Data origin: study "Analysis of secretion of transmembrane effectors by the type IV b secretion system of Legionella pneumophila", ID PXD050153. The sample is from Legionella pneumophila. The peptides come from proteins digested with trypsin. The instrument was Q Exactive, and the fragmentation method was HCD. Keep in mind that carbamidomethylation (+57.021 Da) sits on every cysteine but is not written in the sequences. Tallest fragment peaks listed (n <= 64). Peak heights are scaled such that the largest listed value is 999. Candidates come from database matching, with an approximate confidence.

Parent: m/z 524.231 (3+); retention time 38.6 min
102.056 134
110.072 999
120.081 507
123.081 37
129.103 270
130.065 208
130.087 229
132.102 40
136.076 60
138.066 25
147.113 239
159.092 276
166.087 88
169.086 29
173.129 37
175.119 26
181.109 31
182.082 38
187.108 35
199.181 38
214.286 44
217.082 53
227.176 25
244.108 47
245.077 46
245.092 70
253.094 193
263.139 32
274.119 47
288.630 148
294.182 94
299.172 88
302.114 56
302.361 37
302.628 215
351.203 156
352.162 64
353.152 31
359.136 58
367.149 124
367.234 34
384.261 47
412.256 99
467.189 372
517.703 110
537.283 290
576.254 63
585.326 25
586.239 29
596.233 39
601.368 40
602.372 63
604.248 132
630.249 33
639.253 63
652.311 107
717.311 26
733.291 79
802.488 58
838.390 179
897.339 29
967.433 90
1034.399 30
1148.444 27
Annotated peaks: y1 +K at 147.113, y2 +F at 294.182, y3 +G at 351.203, y4 +W at 537.283, y5 +D at 652.311, y6 +W at 838.390, y7 +E at 967.433, y11^2 at 717.311, b2 +HD at 253.094, b3 +V at 352.162, b4 +D at 467.189, b5 +H at 604.248, b5^2 at 302.628, b6 +E at 733.291, b6^2 at 367.149, b8 +WD at 1034.399, b8^2 at 517.703, b10^2 +WG at 639.253, y1-18 at 129.103, y1-17 at 130.087, b5-18 at 586.239, b10-18^2 at 630.249, a5 at 576.254, WG internal at 244.108, WD-28 internal at 274.119, WD internal at 302.114, DWG internal at 359.136, E immonium at 102.056, H immonium at 110.072, F immonium at 120.081, W immonium at 159.092
Possible peptides:
- HDVDHEWDWGFK (99%)
Formula: C73H91N19O21 | Matched intensity: 75% | Neutral mass: 1569.671 Da | Cleavage: one end was not made by the enzyme | Order taken from the database: none